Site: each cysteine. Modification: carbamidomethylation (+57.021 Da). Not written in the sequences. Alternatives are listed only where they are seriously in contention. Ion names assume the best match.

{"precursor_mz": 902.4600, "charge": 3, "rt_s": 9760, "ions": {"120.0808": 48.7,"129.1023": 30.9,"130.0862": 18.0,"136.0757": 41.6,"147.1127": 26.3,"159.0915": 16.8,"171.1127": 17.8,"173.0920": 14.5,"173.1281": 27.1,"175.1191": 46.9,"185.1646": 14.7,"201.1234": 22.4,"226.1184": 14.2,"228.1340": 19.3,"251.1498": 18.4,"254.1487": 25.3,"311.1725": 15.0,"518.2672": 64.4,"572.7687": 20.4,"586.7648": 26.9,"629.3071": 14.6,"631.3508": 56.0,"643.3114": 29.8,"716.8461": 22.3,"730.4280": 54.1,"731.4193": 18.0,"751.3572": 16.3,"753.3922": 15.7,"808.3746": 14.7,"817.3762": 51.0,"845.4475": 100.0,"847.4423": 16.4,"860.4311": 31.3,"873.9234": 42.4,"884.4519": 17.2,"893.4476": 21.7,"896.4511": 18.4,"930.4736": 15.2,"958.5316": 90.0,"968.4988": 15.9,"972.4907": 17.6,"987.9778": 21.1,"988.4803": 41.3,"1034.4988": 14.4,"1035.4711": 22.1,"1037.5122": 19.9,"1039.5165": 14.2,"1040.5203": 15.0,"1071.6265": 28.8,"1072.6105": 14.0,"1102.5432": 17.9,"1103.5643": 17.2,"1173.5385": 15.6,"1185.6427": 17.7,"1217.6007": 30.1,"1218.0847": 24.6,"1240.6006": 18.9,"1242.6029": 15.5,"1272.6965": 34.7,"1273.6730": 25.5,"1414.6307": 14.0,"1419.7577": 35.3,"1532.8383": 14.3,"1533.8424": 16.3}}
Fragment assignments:
y1	175.1191
y5	518.2672
y6	631.3508
y7	730.4280
y8	845.4475
y9	958.5316
y10	1071.6265
y11	1185.6427
y12	1272.6965
y13	1419.7577
y14	1532.8383
y19^2	1102.5432
b2	173.0920
b9	1035.4711
b10^2	586.7648
b11^2	643.3114
b12^2	716.8461
b14^2	817.3762
b15^2	873.9234
b16^2	930.4736
b17^2	987.9778
b18^2	1037.5122
b3-18	254.1487
b13-18^2	751.3572
b14-18^2	808.3746
precursor-17^3	896.4511
int(LG)	171.1127
int(TV-28)	173.1281
int(TV)	201.1234
int(NI)	228.1340
int(HL)	251.1498
Imm-F	120.0808
b17^2 isotope	988.4803
y14 isotope	1533.8424
Match: ATVTQMEHHHLFSNILDVLGASQR selected as M+1 (prob. 0.90)
PTMs: none
Calculated mass: 2703.3551 Da
Explained intensity: 66%
From protein: Rho guanine nucleotide exchange factor 16 (ARHGEF16, Q5VV41)
Residues: 318-341
Species: Homo sapiens
Observed mass: 2704.358 Da (M+1 peak)
Order not fixed by the main ion series: A1-T2, V3-Q5, M6-H9, G20-Q23

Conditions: Sample: Homo sapiens. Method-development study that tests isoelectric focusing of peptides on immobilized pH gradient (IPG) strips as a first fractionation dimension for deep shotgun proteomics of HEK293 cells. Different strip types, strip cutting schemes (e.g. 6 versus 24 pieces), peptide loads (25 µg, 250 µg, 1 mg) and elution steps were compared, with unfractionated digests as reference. Sample details: run type: fraction series; strain: HEK293; material: cells; dose: 250 µg peptide; fraction: 06. The peptides come from proteins digested with trypsin. The experiment used HCD for fragmentation.